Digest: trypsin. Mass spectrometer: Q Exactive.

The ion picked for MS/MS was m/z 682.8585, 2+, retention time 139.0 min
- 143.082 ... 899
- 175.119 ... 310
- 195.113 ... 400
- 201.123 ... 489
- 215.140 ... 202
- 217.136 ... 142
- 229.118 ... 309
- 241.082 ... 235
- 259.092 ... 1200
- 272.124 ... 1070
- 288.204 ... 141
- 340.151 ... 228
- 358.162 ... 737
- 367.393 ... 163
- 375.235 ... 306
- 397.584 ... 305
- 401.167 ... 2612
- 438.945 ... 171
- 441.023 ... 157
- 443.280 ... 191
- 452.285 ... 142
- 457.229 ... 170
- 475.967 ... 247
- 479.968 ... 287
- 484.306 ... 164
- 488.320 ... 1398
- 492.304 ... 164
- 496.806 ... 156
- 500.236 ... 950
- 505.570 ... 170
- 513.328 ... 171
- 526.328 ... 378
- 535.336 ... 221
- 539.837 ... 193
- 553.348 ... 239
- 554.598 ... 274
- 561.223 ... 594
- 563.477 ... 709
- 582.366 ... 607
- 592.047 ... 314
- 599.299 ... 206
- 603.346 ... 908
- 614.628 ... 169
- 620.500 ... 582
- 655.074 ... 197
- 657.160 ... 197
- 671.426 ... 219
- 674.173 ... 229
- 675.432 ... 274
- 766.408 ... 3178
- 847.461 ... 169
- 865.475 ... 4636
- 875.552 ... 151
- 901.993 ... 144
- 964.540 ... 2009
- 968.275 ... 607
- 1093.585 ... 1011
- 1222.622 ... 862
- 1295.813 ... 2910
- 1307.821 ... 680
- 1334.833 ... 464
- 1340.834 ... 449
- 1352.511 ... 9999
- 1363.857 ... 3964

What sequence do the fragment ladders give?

Precursor: m/z 682.8585; charge: 2+; neutral mass: 1363.702 Da.

y series read C-terminus first; origin at water plus a proton (19.018):
y1 175.119: +156.101 = R
y2 288.204: +113.085 = L/I
y3 375.235: +87.031 = S
y4 488.320: +113.085 = L/I
y5 603.346: +115.026 = D
y6 766.408: +163.062 = Y
y7 865.475: +99.067 = V
y8 964.540: +99.065 = V
y9 1093.585: +129.045 = E
y10 1222.622: +129.037 = E
Subtracting the last y ion from MH+: 142.09 = perhaps A + A

b ladder from the N-terminus, baseline proton = 1.007:
b ion 143.082: +142.075 = perhaps A + A
b ion 272.124: +129.042 = E
b ion 401.167: +129.043 = E
b ion 500.236: +99.069 = V
b ion 599.299: +99.063 = V

Together the steps give <142.075>EEVVYDLSLR, with each open stretch written as its mass. L = Leu or Ile.

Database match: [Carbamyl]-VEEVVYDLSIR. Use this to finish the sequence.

142.075: [Carbamyl]-V, 142.074 by calculation
The whole peptide comes to 1363.698 Da, against 1363.702 measured.

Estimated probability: 0.90
Peak assignments: 175.119 [y1], 288.204 [y2], 375.235 [y3], 488.320 [y4], 603.346 [y5], 766.408 [y6], 865.475 [y7], 964.540 [y8], 1093.585 [y9], 1222.622 [y10], 143.082 [b1], 272.124 [b2], 401.167 [b3], 500.236 [b4], 599.299 [b5], 847.461 [y7-18], 340.151 [internal EEV-18], 358.162 [internal EEV], 457.229 [internal EEVV]